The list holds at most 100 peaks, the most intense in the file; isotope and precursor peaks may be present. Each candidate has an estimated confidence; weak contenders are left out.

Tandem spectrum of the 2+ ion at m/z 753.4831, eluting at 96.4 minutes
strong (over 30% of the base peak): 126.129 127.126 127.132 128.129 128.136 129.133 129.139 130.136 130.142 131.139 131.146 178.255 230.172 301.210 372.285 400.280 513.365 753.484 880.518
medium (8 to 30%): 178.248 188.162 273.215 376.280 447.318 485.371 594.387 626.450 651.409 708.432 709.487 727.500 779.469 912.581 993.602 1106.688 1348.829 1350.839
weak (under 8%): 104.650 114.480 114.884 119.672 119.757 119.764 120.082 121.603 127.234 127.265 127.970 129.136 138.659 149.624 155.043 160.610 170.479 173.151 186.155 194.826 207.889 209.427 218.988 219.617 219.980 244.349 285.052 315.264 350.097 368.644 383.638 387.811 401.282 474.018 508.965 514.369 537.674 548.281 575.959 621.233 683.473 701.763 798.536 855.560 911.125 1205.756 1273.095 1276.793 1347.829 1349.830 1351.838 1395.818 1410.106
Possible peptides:
1) [TMT6plex]-AVILTAGGFAK[TMT6plex] | high
Mods: a TMT 6/10/11-plex tag on the N-terminus and a TMT 6/10/11-plex tag on K11
Molecular formula: C65[13C]8H122N14[15N]2O17
Matched intensity: 81%
Backbone bonds with an ion: 10 of 10
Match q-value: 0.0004
Protein match: Succinate dehydrogenase (Dhaf_0773, B8FWV1)
Organism: Desulfitobacterium hafniense
Neutral mass: 1504.952 Da
Annotation: y1 +K[TMT6plex] = 376.280; y2 +A = 447.318; y3 +F = 594.387; y4 +G = 651.409; y5 +G = 708.432; y6 +A = 779.469; y7 +T = 880.518; y8 +L = 993.602; y9 +I = 1106.688; y10 +V = 1205.756; b1 +[TMT6plex]-A = 301.210; b2 +V = 400.280; b3 +I = 513.365; b4 +L = 626.450; b5 +T = 727.500; b6 +A = 798.536; b7 +G = 855.560; b8 +G = 912.581; b5-H2O = 709.487; a1 = 273.215; a2 = 372.285; a3 = 485.371; precursor^2 = 753.484; imm(F) = 120.082; tag ion = 230.172; reporter ion = 126.129; reporter ion = 127.126; reporter ion = 127.132; reporter ion = 128.129; reporter ion = 128.136; reporter ion = 129.133; reporter ion = 129.136; reporter ion = 129.139; reporter ion = 130.136; reporter ion = 130.142; reporter ion = 131.139; reporter ion = 131.146; b2 isotope = 401.282; b3 isotope = 514.369

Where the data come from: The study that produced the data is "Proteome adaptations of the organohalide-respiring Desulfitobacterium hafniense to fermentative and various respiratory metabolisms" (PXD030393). The sample was taken from Desulfitobacterium hafniense DCB-2. Sample conditions: strain: DCB-2; material: cells; extract: OFF-Gel peptide fraction; fraction: 12. Digestion of the proteins employed trypsin. The peptide ions were fragmented by HCD; the mass spectrometer was Orbitrap Fusion Lumos.